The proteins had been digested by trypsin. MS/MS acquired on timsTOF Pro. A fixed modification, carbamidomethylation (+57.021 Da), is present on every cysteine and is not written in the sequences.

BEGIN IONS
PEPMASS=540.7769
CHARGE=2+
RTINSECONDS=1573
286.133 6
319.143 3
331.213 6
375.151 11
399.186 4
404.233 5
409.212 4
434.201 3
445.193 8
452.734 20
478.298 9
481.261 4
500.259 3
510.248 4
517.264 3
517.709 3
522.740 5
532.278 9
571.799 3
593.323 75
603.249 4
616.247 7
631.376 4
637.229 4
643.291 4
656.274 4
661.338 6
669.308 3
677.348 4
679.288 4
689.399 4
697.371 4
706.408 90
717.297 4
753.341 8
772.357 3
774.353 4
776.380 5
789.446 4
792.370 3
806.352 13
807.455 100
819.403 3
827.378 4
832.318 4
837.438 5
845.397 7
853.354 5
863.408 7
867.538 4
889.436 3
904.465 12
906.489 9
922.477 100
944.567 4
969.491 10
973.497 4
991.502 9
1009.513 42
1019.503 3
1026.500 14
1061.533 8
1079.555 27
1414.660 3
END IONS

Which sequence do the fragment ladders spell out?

Converting the precursor at m/z 540.7769 (2+) to neutral mass gives 1079.539 Da.

y ions, from the C-terminus, starting at water plus a proton (19.018):
y ion 478.298: +459.280 = residues left unassigned
y ion 593.323: +115.025 = D
y ion 706.408: +113.085 = L/I
y ion 807.455: +101.047 = T
y ion 922.477: +115.022 = D
y ion 1009.513: +87.036 = S
The last y ion falls 71.03 short of MH+, which corresponds to A

b ladder from the N-terminus, baseline proton = 1.007:
b ion 375.151: +374.144 = residues left unassigned
b ion 863.408: +488.257 = residues left unassigned
MH+ less water exceeds the last b ion by 199.13, corresponding to maybe A + K; order not shown

Joining the ladders at b 863.408 and y 478.298: 260.15 = maybe F + L/I; order not shown

So far the sequence reads ASDTLD[260.15][199.13], with masses in place of the unread parts. L stands for leucine or isoleucine, which have the same mass.

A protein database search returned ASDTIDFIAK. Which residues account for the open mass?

260.15 = FI (calculated 260.152)
199.13 = AK (calculated 199.132)
Its calculated mass is 1079.550 Da, and the precursor gives 1079.539.

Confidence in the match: 99%
Annotated peaks: 375.151 -> b4, 404.233 -> y7 2+, 445.193 -> internal DTID, 452.734 -> y8-H2O 2+, 478.298 -> y4, 593.323 -> y5, 706.408 -> y6, 789.446 -> y7-H2O, 807.455 -> y7, 845.397 -> b8-H2O, 863.408 -> b8, 904.465 -> y8-H2O, 922.477 -> y8, 991.502 -> y9-H2O, 1009.513 -> y9